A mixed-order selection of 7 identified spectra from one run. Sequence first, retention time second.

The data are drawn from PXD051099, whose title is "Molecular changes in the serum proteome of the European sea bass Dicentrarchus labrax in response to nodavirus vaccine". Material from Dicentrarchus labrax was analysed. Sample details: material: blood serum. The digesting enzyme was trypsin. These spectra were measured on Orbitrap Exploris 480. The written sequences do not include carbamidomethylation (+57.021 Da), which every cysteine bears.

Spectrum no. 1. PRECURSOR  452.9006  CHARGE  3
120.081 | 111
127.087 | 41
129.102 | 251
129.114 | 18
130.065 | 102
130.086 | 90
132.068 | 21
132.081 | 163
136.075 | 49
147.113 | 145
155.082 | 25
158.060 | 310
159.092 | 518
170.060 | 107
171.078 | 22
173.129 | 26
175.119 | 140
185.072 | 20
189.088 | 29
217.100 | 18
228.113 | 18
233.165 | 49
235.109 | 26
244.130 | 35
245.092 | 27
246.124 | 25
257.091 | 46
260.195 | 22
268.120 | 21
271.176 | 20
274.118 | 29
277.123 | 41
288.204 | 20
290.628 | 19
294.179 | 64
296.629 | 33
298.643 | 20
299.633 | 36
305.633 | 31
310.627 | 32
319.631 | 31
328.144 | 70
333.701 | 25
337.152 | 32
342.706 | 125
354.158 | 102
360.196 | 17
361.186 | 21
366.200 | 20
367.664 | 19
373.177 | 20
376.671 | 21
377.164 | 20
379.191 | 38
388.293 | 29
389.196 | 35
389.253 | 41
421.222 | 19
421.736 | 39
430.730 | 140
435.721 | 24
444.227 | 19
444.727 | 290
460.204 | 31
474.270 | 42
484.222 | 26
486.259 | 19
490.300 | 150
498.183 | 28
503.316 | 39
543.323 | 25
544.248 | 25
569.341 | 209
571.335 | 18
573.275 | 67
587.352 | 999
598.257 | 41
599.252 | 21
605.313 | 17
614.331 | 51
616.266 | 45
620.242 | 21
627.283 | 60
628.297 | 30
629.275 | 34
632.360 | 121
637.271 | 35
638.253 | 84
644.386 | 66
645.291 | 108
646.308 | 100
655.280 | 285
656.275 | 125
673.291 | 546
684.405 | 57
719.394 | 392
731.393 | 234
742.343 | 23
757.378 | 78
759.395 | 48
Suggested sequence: ESRENGPPTTLR
P(correct): 99%
Annotated peaks: 129.114 immonium R, 175.119 y1+, 189.088 a2+, 271.176 y2-NH3+, 288.204 y2+, 294.179 y5++, 299.633 b5-H2O++, 328.144 b6-H2O++, 333.701 y6-H2O++, 337.152 b6++, 342.706 y6++, 376.671 b7-H2O++, 377.164 b7-NH3++, 389.253 y3+, 490.300 y4+, 569.341 y5-H2O+, 587.352 y5+, 598.257 b5-H2O+, 614.331 y11++, 616.266 b5+, 655.280 b6-H2O+, 673.291 b6+, 684.405 y6+
RT: 19.8 min

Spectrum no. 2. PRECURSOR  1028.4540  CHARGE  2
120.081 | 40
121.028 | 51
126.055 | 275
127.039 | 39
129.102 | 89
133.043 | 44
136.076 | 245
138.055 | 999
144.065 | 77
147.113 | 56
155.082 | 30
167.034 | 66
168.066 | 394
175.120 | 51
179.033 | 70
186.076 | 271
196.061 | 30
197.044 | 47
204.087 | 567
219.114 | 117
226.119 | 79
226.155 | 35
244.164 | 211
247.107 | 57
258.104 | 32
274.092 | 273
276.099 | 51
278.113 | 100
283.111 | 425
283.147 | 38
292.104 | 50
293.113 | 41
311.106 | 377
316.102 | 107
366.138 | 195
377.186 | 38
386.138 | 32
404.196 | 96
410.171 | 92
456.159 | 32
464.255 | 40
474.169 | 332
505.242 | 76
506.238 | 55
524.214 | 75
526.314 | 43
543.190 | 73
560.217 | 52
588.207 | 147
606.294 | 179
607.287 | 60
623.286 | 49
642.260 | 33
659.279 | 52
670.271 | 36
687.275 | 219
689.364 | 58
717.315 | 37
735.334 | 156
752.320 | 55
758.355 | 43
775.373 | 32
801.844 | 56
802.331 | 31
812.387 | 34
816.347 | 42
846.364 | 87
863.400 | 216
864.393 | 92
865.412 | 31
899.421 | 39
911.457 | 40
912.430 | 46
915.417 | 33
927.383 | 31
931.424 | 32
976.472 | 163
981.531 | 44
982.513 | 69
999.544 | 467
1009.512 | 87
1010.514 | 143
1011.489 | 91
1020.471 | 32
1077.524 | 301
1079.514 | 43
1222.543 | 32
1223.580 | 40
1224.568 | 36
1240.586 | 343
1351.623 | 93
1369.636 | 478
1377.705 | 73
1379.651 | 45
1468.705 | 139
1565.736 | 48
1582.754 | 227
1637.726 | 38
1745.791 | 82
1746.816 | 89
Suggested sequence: M(+15.99)YYNVEYTIQETTCPK
P(correct): 99%
Annotated peaks: 129.102 y1-H2O+, 133.043 immonium C(cam), 136.076 immonium Y, 147.113 y1+, 226.155 y2-H2O+, 244.164 y2+, 247.107 b2-CH4SO+, 278.113 int. YN, 283.111 a2+, 293.113 int. EY, 311.106 b2+, 404.196 y3+, 410.171 b3-CH4SO+, 456.159 b3-H2O+, 474.169 b3+, 505.242 y4+, 524.214 b4-CH4SO+, 560.217 a4+, 588.207 b4+, 606.294 y5+, 623.286 b5-CH4SO+, 687.275 b5+, 717.315 y6-H2O+, 735.334 y6+, 752.320 b6-CH4SO+, 846.364 y7-NH3+, 863.400 y7+, 864.393 y14-H2O++, 976.472 y8+, 1077.524 y9+, 1223.580 y10-NH3+, 1240.586 y10+, 1351.623 y11-H2O+, 1369.636 y11+, 1468.705 y12+, 1565.736 y13-NH3+, 1582.754 y13+, 1745.791 y14+
RT: 66.2 min

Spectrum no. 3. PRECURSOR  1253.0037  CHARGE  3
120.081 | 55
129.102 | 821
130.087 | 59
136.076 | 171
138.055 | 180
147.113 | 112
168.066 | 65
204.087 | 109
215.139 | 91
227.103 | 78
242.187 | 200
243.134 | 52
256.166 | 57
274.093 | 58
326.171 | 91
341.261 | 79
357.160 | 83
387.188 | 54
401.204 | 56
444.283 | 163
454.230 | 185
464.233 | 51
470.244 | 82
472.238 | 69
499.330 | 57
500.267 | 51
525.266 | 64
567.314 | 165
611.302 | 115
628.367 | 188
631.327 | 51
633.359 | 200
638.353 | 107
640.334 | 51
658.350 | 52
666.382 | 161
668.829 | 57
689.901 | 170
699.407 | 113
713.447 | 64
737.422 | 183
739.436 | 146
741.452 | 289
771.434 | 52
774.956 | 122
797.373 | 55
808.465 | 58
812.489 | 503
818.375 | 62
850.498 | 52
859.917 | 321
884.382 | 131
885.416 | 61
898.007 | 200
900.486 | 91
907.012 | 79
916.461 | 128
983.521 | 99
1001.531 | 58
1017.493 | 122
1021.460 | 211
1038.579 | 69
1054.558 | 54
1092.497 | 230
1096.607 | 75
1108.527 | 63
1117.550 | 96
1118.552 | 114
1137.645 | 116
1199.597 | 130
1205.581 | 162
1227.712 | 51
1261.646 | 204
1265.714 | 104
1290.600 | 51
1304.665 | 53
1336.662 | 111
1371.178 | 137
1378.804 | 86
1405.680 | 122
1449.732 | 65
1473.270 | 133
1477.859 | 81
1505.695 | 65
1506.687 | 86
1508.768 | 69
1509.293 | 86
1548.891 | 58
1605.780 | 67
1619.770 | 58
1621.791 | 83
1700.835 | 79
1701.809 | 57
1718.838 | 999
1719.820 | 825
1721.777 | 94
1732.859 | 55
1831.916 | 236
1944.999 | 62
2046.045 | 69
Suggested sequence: LKVSAEIAPEVQIVAYTILPSETVIAHSADFSTEK
P(correct): 99%
Annotated peaks: 120.081 immonium F, 129.102 y1-H2O+, 130.087 y1-NH3+, 136.076 immonium Y, 147.113 y1+, 215.139 int. TI, 227.103 int. PE, 242.187 b2+, 243.134 int. EI, 326.171 int. PEV, 387.188 int. VSAE, 401.204 int. SAEI, 454.230 int. PEVQ, 464.233 y4+, 499.330 b5+, 567.314 int. PEVQI, 611.302 y5+, 628.367 b6+, 633.359 b12++, 666.382 int. PEVQIV, 689.901 b13++, 739.436 b14++, 741.452 b7+, 774.956 b15++, 797.373 y7+, 812.489 b8+, 859.917 y16++, 898.007 b17-H2O++, 907.012 b17++, 916.461 y17++, 1021.460 y9+, 1038.579 b10+, 1092.497 y10+, 1137.645 b11+, 1205.581 y11+, 1265.714 b12+, 1304.665 y12+, 1378.804 b13+, 1473.270 y27++, 1477.859 b14+, 1508.768 y28++, 1548.891 b15+, 1621.791 y15+, 1701.809 y16-NH3+, 1718.838 y16+, 1831.916 y17+, 1944.999 y18+, 2046.045 y19+
RT: 98.7 min

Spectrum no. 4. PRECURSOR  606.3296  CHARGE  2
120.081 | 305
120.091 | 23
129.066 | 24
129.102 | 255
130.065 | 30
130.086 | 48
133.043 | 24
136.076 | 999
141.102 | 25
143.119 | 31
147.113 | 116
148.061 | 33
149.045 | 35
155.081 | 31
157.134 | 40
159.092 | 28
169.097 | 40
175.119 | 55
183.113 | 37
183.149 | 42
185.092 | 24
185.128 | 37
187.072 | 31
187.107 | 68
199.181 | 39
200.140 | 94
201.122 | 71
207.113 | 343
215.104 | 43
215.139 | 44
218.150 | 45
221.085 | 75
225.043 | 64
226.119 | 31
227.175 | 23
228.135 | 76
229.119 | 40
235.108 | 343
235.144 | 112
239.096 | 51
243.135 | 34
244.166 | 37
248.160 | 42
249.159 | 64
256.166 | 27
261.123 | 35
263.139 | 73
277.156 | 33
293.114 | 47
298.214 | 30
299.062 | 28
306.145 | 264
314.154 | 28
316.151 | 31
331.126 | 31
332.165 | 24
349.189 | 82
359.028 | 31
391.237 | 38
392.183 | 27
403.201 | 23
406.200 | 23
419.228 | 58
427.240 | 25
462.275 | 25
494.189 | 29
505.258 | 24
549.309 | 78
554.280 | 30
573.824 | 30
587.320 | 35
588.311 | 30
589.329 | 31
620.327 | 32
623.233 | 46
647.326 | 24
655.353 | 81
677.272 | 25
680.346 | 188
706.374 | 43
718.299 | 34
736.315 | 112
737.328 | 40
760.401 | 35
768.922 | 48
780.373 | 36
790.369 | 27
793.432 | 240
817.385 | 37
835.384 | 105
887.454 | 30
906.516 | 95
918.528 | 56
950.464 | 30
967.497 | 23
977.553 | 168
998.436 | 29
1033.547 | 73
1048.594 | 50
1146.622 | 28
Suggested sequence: YAALIMSLMAK
P(correct): 99%
Annotated peaks: 129.102 y1-H2O+, 130.086 y1-NH3+, 136.076 immonium Y, 147.113 y1+, 157.134 int. AL-CO, 185.128 int. AL, 199.181 int. LI-CO, 200.140 y2-H2O+, 201.122 y2-NH3+, 207.113 a2+, 218.150 y2+, 227.175 int. LI, 235.108 b2+, 256.166 int. AAL, 298.214 int. ALI, 306.145 b3+, 332.165 y3-NH3+, 349.189 y3+, 403.201 int. SLMA, 419.228 b4+, 462.275 y4+, 549.309 y5+, 680.346 y6+, 793.432 y7+, 906.516 y8+, 977.553 y9+, 1048.594 y10+
RT: 85.2 min

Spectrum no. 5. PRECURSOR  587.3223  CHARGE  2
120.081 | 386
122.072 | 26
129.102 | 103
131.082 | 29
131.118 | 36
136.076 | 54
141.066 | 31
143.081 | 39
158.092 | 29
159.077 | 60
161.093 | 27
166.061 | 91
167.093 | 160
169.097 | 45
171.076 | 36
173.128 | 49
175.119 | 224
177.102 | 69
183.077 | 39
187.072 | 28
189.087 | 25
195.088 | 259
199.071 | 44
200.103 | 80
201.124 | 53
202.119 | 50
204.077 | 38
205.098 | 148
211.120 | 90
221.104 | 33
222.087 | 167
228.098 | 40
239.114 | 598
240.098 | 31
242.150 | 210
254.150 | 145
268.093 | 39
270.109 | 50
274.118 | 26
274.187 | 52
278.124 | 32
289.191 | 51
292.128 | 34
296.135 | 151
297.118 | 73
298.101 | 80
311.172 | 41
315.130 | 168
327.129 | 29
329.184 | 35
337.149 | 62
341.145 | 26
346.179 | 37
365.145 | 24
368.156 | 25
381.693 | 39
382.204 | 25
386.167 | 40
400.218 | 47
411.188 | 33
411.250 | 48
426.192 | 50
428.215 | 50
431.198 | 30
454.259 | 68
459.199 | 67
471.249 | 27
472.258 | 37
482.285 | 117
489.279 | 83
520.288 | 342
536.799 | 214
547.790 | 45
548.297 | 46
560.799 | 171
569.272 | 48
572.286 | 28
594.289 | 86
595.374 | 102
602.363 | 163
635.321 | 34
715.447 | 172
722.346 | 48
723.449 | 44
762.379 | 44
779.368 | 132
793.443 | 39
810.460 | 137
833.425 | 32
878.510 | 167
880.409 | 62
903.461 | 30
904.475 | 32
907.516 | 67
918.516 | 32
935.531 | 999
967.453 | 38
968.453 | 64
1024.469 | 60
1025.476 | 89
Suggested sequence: THGYILSLNR
P(correct): 99%
Annotated peaks: 136.076 immonium Y, 158.092 y1-NH3+, 175.119 y1+, 211.120 a2+, 221.104 b2-H2O+, 239.114 b2+, 278.124 b3-H2O+, 296.135 b3+, 459.199 b4+, 489.279 y4+, 536.799 y9++, 572.286 b5+, 602.363 y5+, 715.447 y6+, 878.510 y7+, 935.531 y8+
Further peaks fit a co-eluting peptide: FGSTGSDPTFR, 2+, precursor 586.27. Ions: 205.098 b2+, 292.128 b3+, 520.288 y4+, 722.346 y6+, 779.368 y7+, 967.453 y9+, 1024.469 y10+
RT: 37.9 min

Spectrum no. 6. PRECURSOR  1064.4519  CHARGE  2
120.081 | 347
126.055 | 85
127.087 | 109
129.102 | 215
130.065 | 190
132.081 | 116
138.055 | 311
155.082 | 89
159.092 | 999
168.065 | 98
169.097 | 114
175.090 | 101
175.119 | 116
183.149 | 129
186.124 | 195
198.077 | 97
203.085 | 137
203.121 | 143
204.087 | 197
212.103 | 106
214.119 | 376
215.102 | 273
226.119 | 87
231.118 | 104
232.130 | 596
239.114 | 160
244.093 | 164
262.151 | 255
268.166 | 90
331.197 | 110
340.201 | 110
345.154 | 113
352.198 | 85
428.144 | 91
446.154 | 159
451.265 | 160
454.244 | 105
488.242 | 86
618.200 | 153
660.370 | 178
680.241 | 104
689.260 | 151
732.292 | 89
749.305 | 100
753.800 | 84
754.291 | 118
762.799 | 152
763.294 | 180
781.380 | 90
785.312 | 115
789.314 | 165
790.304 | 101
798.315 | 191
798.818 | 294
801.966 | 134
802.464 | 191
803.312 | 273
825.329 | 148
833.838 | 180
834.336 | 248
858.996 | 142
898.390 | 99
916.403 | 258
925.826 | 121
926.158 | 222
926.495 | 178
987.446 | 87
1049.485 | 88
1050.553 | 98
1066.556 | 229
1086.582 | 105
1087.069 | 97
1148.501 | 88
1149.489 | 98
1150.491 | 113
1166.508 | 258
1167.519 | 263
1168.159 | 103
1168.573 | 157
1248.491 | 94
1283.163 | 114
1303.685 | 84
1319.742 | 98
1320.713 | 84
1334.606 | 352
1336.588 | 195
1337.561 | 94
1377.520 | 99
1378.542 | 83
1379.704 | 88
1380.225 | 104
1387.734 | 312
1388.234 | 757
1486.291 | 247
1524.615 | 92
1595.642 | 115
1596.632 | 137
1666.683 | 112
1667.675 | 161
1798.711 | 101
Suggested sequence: AGDSDGDGKIGCDEFAAMVNV
P(correct): 99%
Annotated peaks: 120.081 immonium F, 214.119 y2-H2O+, 215.102 y2-NH3+, 232.130 y2+, 244.093 b3+, 331.197 y3+, 428.144 b5-H2O+, 446.154 b5+, 618.200 b7+, 689.260 b14++, 753.800 b15-H2O++, 754.291 b15-NH3++, 762.799 b15++, 763.294 b15++ isotope, 785.312 b9-H2O+, 789.314 b16-H2O++, 798.315 b16++, 798.818 b16++ isotope, 803.312 b9+, 825.329 b17-NH3++, 833.838 b17++, 834.336 b17++ isotope, 898.390 b10-H2O+, 916.403 b10+, 1248.491 b13+, 1377.520 b14+, 1524.615 b15+, 1595.642 b16+, 1596.632 b16+ isotope, 1666.683 b17+, 1667.675 b17+ isotope
RT: 81.4 min

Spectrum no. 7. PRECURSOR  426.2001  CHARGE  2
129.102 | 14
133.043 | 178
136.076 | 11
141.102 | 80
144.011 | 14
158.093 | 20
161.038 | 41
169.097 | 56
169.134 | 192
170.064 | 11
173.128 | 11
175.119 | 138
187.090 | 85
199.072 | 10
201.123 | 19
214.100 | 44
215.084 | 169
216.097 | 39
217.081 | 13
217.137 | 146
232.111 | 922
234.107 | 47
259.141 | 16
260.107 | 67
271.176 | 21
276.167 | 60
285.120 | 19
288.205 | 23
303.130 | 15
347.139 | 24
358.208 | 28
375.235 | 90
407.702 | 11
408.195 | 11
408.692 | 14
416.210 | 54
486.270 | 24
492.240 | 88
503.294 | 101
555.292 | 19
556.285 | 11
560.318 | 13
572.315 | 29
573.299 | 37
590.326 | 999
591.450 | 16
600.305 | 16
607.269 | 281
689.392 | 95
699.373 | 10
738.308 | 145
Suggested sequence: LMDSETR
P(correct): 98%
Annotated peaks: 158.093 y1-NH3+, 175.119 y1+, 217.137 a2+, 259.141 y2-NH3+, 276.167 y2+, 492.240 y4+, 607.269 y5+, 738.308 y6+
RT: 18.2 min